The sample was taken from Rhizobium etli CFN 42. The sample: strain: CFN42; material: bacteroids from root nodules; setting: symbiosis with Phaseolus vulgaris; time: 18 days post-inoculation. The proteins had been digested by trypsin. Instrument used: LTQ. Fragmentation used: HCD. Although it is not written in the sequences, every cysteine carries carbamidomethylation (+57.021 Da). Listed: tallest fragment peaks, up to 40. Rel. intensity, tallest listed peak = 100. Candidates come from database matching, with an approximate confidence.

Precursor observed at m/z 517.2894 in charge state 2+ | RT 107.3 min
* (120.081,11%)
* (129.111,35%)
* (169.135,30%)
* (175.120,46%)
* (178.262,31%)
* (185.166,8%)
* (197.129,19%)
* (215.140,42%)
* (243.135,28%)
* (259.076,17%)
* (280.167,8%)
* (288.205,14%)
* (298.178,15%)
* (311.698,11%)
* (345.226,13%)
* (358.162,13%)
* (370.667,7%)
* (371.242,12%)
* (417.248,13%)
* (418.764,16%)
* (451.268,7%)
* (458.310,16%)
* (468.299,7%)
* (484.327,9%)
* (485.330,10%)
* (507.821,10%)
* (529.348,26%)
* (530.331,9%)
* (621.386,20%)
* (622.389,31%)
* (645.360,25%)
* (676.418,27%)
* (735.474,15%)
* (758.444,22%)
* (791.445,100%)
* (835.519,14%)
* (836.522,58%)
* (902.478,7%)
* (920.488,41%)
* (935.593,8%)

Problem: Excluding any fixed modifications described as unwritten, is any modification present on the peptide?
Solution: None to report.

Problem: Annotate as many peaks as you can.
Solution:
120.08: immonium F
175.12: y1
215.14: a2
243.14: b2
345.23: y3
358.16: b3
458.31: y4
529.35: y5
676.42: y6
791.45: y7
902.48: y8-H2O
920.49: y8

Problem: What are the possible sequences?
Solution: IEDFAIAVR (confident)

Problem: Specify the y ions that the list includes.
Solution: y1, y3, y4, y5, y6, y7 and y8.

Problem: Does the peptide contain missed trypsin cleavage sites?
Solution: It has none.